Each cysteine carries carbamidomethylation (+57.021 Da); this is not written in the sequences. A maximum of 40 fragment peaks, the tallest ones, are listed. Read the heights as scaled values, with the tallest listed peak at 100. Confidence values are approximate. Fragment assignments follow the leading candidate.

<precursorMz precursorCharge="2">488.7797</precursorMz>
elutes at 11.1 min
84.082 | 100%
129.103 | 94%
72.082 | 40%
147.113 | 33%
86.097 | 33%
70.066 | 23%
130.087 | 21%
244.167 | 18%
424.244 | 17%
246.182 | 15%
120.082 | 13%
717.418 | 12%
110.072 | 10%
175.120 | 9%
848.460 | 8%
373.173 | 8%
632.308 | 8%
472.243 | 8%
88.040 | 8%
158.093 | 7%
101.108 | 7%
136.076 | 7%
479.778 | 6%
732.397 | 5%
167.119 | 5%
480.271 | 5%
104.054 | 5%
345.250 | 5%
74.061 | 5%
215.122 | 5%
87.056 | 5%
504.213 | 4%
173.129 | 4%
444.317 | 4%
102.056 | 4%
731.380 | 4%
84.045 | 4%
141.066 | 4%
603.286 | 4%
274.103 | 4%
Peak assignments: {"84.08": "Imm-K-NH3", "129.10": "y1-H2O", "72.08": "Imm-V", "147.11": "y1", "130.09": "y1-NH3", "246.18": "y2", "717.42": "y7", "848.46": "y8", "373.17": "int. ASDV", "632.31": "b6", "88.04": "Imm-D", "101.11": "a1", "479.78": "prec-H2O++", "480.27": "prec-NH3++", "104.05": "Imm-M", "345.25": "y3", "444.32": "y4", "731.38": "b7", "274.10": "int. ASD"}
Possible peptides:
* KMASDVVVK | near certain
Modified residues: none; Calculated monoisotopic mass: 975.5423 Da; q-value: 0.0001; Precursor neutral mass: 975.545 Da

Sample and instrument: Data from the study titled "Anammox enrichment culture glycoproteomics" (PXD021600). Species listed for the study: Candidatus Kuenenia stuttgartensis and Candidatus Brocadia sapporoensis. Sample conditions: material: enrichment culture biomass. Digest: trypsin. Spectra were acquired by HCD fragmentation; the instrument was Q Exactive.